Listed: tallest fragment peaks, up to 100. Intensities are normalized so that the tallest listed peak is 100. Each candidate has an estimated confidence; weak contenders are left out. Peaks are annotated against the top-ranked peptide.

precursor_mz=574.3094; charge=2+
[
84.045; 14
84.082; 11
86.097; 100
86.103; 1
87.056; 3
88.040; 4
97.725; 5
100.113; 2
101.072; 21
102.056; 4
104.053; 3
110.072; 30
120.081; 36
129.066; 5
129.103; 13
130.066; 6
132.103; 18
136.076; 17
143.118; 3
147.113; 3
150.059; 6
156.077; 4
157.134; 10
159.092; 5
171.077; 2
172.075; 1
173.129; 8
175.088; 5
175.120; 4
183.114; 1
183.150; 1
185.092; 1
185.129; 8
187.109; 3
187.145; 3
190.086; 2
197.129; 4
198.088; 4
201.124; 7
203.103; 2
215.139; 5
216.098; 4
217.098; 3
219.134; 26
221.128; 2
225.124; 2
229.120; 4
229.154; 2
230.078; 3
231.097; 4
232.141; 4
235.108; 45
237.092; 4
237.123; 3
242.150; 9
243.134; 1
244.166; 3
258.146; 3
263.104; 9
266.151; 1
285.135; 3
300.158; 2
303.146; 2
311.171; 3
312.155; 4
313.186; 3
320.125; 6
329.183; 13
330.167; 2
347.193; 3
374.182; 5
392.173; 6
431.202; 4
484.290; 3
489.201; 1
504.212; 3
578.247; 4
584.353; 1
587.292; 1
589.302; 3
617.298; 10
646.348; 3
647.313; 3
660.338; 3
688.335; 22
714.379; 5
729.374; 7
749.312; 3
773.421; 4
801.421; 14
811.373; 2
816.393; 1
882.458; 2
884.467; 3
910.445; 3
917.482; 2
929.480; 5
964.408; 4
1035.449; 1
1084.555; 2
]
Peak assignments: 132.103: y1 +L, 219.134: y2 +S, 347.193: y3 +Q, 258.146: b2 +KE, 504.212: b4 +DM, 617.298: b5 +I, 688.335: b6 +A, 801.421: b7 +I, 929.480: b8 +Q, 201.124: y2-H2O, 329.183: y3-H2O, 330.167: y3-NH3, 589.302: a5, 660.338: a6, 773.421: a7, 313.186: int(AIQ), 489.201: int(EDMI), 84.045: imm E-H2O, 84.082: imm K-NH3, 86.097: imm L/I, 88.040: imm D, 101.072: imm Q, 102.056: imm E, 104.053: imm M
Best hit: KEDMIAIQSL, 0.99
Modified residues: none
Bonds covered: 7 of 9
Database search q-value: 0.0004
Measured neutral mass: 1146.604 Da
Termini: one end was not made by the enzyme
Order not shown by the fragments: K1-E2, D3-M4

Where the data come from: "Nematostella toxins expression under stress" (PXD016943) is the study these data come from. The sample under study is from Nematostella vectensis. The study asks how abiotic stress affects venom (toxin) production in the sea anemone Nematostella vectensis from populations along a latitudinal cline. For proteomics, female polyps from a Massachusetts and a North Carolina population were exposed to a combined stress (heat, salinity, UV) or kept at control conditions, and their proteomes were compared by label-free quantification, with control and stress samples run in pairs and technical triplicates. Three female polyps per tube frozen in liquid nitrogen, lysed in 8 M urea/400 mM ammonium bicarbonate, centrifuged, BCA assay; 10 µg protein analysed by LC-MS/MS on Q Exactive Plus, label-free quantification, technical triplicates. Sample conditions: material: whole polyps (3 females pooled); strain: North Carolina population; treatment: control (20 °C, normal conditions). Enzymatic digestion was performed using trypsin. Peptide fragmentation: HCD.